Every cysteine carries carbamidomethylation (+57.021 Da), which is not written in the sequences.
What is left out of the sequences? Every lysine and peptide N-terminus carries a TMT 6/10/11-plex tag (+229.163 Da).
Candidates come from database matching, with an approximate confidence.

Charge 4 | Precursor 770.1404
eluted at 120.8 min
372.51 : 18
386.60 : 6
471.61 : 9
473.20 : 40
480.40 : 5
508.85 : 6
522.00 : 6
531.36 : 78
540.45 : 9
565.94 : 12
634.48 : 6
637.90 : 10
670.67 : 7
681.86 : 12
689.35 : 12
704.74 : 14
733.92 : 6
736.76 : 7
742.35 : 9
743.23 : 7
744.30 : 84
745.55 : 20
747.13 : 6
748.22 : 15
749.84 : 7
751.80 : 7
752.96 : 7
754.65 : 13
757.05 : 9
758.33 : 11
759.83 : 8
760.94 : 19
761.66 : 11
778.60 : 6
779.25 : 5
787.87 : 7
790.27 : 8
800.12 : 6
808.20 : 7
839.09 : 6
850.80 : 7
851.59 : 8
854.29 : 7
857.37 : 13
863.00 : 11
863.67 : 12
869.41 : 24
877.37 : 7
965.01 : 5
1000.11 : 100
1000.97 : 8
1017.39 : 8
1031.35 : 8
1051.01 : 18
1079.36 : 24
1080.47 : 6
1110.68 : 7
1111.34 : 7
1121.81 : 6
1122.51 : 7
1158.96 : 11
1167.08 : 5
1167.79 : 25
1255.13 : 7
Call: DSVDSGSTTPNSPVSESALCIPSSPK
Chance of being right: 0.90
PTMs: only the fixed ones
Formula: C123[13C]8H215N31[15N]2O49S
Calculated monoisotopic mass: 3076.5276 Da
Precursor error: +1.6 ppm
Explained intensity: 54%
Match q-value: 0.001
Precursor neutral mass: 3076.532 Da
Ions assigned:
372.51 : 18 <y5²⁺>
386.60 : 6 <?>
471.61 : 9 <?>
473.20 : 40 <y2>
480.40 : 5 <?>
508.85 : 6 <?>
522.00 : 6 <?>
531.36 : 78 <b3 or b9-H2O²⁺>
540.45 : 9 <?>
565.94 : 12 <y8²⁺>
634.48 : 6 <?>
637.90 : 10 <?>
670.67 : 7 <?>
681.86 : 12 <?>
689.35 : 12 <b12²⁺>
704.74 : 14 <?>
733.92 : 6 <?>
736.76 : 7 <?>
742.35 : 9 <?>
743.23 : 7 <?>
744.30 : 84 <y5>
745.55 : 20 <?>
747.13 : 6 <?>
748.22 : 15 <?>
749.84 : 7 <?>
751.80 : 7 <?>
752.96 : 7 <y12²⁺>
754.65 : 13 <?>
757.05 : 9 <?>
758.33 : 11 <?>
759.83 : 8 <?>
760.94 : 19 <?>
761.66 : 11 <?>
778.60 : 6 <?>
779.25 : 5 <?>
787.87 : 7 <?>
790.27 : 8 <b6>
800.12 : 6 <?>
808.20 : 7 <?>
839.09 : 6 <?>
850.80 : 7 <y14²⁺>
851.59 : 8 <?>
854.29 : 7 <?>
857.37 : 13 <y6>
863.00 : 11 <?>
863.67 : 12 <?>
869.41 : 24 <?>
877.37 : 7 <b7>
965.01 : 5 <?>
1000.11 : 100 <y17²⁺>
1000.97 : 8 <?>
1017.39 : 8 <y7>
1031.35 : 8 <?>
1051.01 : 18 <y18²⁺>
1079.36 : 24 <b9>
1080.47 : 6 <b9 13C>
1110.68 : 7 <?>
1111.34 : 7 <?>
1121.81 : 6 <?>
1122.51 : 7 <?>
1158.96 : 11 <b21-H2O²⁺ or b21-NH3²⁺>
1167.08 : 5 <?>
1167.79 : 25 <b21²⁺>
1255.13 : 7 <?>

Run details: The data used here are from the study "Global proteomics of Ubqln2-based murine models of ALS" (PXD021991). Species in the dataset: Homo sapiens and Mus musculus. Experimental condition: material: hippocampus; tmt channels: Ubqln2 knockout and wild type littermates mixed; method: TMT10-plex SPS-MS3, Orbitrap Fusion; fraction: 12. Peptides were generated by digestion with trypsin. For these spectra the fragmentation method was CID. Fragments were measured at unit resolution, so match them within 0.5 m/z.